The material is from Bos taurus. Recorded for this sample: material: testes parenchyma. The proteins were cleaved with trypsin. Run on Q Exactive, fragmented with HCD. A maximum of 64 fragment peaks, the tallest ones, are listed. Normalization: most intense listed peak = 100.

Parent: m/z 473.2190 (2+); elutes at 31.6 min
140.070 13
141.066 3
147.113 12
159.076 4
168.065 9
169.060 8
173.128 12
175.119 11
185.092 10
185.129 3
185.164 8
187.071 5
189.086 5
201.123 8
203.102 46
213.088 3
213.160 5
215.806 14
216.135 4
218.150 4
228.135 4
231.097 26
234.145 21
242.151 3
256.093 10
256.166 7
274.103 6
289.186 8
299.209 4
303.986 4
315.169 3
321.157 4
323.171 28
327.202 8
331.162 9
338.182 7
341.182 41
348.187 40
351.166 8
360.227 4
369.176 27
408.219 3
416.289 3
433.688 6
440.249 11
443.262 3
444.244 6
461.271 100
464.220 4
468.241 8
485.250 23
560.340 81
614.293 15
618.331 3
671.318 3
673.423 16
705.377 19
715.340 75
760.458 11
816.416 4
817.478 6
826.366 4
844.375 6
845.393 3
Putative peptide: TETEFYR, high, 99%
Elemental formula: C42H60N10O15; Calculated mass: 944.4240 Da; Backbone bonds with an ion: 6 of 6; Observed mass: 944.423 Da; Order not fixed by the main ion series: none
Peaks accounted for: y1 at 175.12, a2 at 203.10, b2-H2O at 213.09, b2 at 231.10, y2-NH3 at 321.16, y2 at 338.18, y3 at 485.25, y4 at 614.29, y5 at 715.34, y6-H2O at 826.37, y6 at 844.38